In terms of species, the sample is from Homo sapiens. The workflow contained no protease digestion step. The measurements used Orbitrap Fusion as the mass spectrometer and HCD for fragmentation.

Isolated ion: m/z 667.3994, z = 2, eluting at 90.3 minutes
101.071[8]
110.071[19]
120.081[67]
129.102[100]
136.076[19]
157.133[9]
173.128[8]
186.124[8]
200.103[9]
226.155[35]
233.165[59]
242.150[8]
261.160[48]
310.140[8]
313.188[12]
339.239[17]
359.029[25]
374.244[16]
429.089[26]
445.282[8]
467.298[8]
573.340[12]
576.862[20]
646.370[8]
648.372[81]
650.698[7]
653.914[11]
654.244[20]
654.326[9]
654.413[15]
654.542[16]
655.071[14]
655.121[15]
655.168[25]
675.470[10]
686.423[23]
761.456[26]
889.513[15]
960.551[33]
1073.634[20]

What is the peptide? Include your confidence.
{"FLIAQLPKLQY": "99%"}

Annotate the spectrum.
immonium Q 101.071; immonium F 120.081; immonium Y 136.076; internal-AQ 200.103; internal-PK 226.155; a2 233.165; internal-QL 242.150; b2 261.160; y2 310.140; internal-IAQ 313.188; internal-LPK 339.239; b3 374.244; b4 445.282; internal-QLPK 467.298; b5 573.340; b10^2+ 576.862; y5 648.372; b6 686.423; y6 761.456; y7 889.513; y8 960.551; y9 1073.634